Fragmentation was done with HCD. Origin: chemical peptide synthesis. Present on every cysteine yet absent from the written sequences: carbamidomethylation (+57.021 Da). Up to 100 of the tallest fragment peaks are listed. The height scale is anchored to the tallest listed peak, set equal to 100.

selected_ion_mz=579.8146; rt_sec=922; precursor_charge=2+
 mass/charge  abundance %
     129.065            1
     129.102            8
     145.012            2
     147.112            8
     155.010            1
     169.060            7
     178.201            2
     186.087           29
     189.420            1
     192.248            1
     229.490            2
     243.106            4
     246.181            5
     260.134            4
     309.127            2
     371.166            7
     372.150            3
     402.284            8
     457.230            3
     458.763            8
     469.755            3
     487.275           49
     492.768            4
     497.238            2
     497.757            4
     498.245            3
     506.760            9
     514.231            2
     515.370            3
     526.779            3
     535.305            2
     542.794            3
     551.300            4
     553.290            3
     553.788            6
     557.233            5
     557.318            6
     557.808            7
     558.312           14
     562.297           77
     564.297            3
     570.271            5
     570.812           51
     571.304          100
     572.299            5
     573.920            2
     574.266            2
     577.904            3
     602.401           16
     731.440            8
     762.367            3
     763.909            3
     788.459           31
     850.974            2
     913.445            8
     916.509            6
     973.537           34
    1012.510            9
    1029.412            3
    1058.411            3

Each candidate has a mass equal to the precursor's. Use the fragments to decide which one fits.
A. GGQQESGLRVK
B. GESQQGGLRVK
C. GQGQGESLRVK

It's C: GQGQGESLRVK.

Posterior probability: 0.99
Fragment annotation: {"571.304": "prec-NH3++", "570.812": "prec-H2O++", "487.275": "y9++", "973.537": "y9+", "788.459": "y7+", "186.087": "b2+", "602.401": "y5+", "1012.510": "b10+", "506.760": "b10++", "458.763": "y8++", "913.445": "b9+", "731.440": "y6+", "402.284": "y3+", "147.112": "y1+", "129.102": "y1-H2O+", "371.166": "b4+", "169.060": "b2-NH3+", "916.509": "y8+", "246.181": "y2+", "557.233": "b6+", "551.300": "y10++", "243.106": "b3+", "497.757": "b10-H2O++", "515.370": "y4+", "498.245": "b10-NH3++", "542.794": "y10-NH3++", "372.150": "GQGE internal", "457.230": "b9++"}